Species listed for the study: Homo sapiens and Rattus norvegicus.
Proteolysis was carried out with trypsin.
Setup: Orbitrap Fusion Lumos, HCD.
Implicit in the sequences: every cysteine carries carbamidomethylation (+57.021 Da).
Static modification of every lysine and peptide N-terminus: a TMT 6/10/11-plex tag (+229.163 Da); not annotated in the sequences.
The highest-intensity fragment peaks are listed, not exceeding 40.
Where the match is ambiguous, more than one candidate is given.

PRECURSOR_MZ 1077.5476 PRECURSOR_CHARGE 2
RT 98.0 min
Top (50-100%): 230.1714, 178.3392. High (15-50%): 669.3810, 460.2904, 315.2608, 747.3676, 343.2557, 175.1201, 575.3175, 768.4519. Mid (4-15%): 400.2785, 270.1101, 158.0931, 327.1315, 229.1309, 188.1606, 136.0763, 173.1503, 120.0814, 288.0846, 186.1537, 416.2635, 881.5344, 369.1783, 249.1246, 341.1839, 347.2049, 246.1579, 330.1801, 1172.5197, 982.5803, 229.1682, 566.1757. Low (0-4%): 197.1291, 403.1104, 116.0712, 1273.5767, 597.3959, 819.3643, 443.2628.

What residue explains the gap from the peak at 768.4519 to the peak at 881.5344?
With a residue mass of 113.0841, leucine or isoleucine (L/I) matches the gap of 113.0825.

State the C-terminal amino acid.
R = arginine.

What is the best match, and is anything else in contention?
IGPGDVLTFYDGDDLTAR (prob. 99%)

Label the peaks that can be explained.
120.0814 -> imm. F | 136.0763 -> imm. Y | 158.0931 -> y1-17 | 175.1201 -> y1 | 229.1309 -> y2-17 | 230.1714 -> cleaved tag | 246.1579 -> y2 | 249.1246 -> int(TF) | 270.1101 -> int(PGD) | 288.0846 -> int(DGD) | 315.2608 -> a1 | 327.1315 -> int(GPGD) | 330.1801 -> y3-17 | 343.2557 -> b1 | 347.2049 -> y3 | 369.1783 -> int(PGDV) | 400.2785 -> b2 | 403.1104 -> int(DGDD) | 443.2628 -> y4-17 | 460.2904 -> y4 | 575.3175 -> y5 | 669.3810 -> b5 | 747.3676 -> y7 | 768.4519 -> b6 | 881.5344 -> b7 | 982.5803 -> b8 | 1172.5197 -> y10 | 1273.5767 -> y11

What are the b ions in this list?
b1, b2, b5, b6, b7 and b8.